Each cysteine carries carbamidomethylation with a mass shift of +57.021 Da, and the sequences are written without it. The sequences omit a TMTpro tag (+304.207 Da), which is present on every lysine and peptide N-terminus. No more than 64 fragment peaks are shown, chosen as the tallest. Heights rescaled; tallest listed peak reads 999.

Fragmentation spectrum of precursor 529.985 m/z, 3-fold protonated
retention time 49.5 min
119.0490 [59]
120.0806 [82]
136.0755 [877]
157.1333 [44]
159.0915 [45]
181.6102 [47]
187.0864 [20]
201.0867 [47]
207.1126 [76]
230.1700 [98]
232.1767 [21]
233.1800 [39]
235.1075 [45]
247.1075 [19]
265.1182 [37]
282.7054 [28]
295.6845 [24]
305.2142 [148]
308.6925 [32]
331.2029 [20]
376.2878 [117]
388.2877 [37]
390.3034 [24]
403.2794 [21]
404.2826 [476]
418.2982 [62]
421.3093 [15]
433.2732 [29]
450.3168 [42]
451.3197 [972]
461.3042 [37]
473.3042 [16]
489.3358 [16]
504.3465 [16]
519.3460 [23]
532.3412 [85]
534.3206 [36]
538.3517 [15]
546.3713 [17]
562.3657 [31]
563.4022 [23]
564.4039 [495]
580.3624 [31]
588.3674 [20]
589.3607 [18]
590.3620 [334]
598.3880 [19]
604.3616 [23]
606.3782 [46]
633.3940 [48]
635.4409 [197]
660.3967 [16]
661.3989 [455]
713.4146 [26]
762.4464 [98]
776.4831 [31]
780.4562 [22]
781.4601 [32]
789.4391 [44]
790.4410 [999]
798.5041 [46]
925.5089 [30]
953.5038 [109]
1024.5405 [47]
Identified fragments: y(1) +K (451.3197), y(2) +L (564.4039), y(2)^2 (282.7054), y(3) +A (635.4409), y(4) +Y (798.5041), b(1) +V (404.2826), b(2) +W (590.3620), b(3) +A (661.3989), b(4) +E (790.4410), b(5) +Y (953.5038), b(6) +A (1024.5405), a(1) (376.2878), a(2) (562.3657), a(4) (762.4464), a(5) (925.5089), int(AE) (201.0867), int(YA-CO) (207.1126), int(YA) (235.1075), immonium Y (136.0755), immonium W (159.0915), cleaved tag (305.2142)
Proposed peptide: VWAEYALK (almost certain)
Intensity explained: 80%
Cleavages seen: 7 of 7
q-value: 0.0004
Source protein: Pre-mRNA-processing-splicing factor 8 (PRPF8, Q6P2Q9)
Position in protein: 1385-1392
Measured neutral mass: 1586.933 Da
Residues whose order the peaks leave open: none

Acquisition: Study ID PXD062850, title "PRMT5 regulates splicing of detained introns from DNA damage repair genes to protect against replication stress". Source species: Homo sapiens. The sample: material: Merkel cell carcinoma cells. Protease used: trypsin. Acquisition details: instrument Orbitrap Eclipse, fragmentation HCD.